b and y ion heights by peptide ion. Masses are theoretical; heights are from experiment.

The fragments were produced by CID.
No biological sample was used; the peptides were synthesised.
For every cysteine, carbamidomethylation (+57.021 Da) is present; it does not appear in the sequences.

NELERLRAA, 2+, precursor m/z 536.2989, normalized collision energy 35
(161.092; 2) (y2)
(215.642; 10) (y4++)
(244.093; 17) (b2)
(293.693; 50) (y5++)
(317.193; 8) (y3)
(321.664; 2) (b5++)
(357.177; 15) (b3)
(358.214; 5) (y6++)
(414.756; 100) (y7++)
(430.277; 28) (y4)
(456.257; 71) (b7++)
(479.277; 6) (y8++)
(486.219; 4) (b4)
(491.775; 9) (b8++)
(586.378; 8) (y5)
(642.321; 8) (b5)
(715.421; 2) (y6)
(755.405; 5) (b6)
(828.505; 1) (y7)

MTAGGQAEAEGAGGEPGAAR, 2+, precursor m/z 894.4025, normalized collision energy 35
(374.215; 1) (y4)
(471.267; 100) (y5)
(486.231; 1) (y11++)
(546.234; 5) (b6)
(600.310; 13) (y6)
(617.271; 4) (b7)
(657.331; 20) (y7)
(685.818; 2) (y15++)
(714.353; 72) (y8)
(742.840; 6) (y17++)
(746.314; 12) (b8)
(778.358; 19) (y18++)
(785.390; 17) (y9)
(817.351; 10) (b9)
(828.882; 3) (y19++)
(842.411; 75) (y10)
(946.393; 19) (b10)
(971.454; 40) (y11)
(1003.415; 6) (b11)
(1042.491; 54) (y12)
(1074.452; 23) (b12)
(1131.474; 8) (b13)
(1171.534; 32) (y13)
(1188.495; 6) (b14)
(1242.571; 35) (y14)
(1317.538; 67) (b15)
(1370.630; 4) (y15)
(1427.651; 4) (y16)
(1471.612; 2) (b17)
(1484.672; 4) (y17)
(1542.649; 6) (b18)
(1555.710; 2) (y18)
(1613.686; 7) (b19)

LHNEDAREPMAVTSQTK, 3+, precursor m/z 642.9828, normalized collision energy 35
(251.150; 15) (b2)
(365.193; 2) (b3)
(418.704; 2) (b7++)
(463.251; 2) (y4)
(481.752; 1) (y9++)
(483.225; 3) (b8++)
(494.236; 1) (b4)
(531.752; 1) (b9++)
(564.299; 4) (y5)
(597.272; 5) (b10++)
(609.263; 24) (b5)
(624.324; 6) (y11++)
(632.791; 5) (b11++)
(659.843; 60) (y12++)
(663.367; 3) (y6)
(682.325; 3) (b12++)
(717.356; 7) (y13++)
(734.404; 4) (y7)
(781.878; 11) (y14++)
(838.899; 100) (y15++)
(840.394; 2) (b15++)
(865.445; 1) (y8)
(890.918; 3) (b16++)
(907.429; 2) (y16++)
(962.498; 3) (y9)
(965.444; 1) (b8)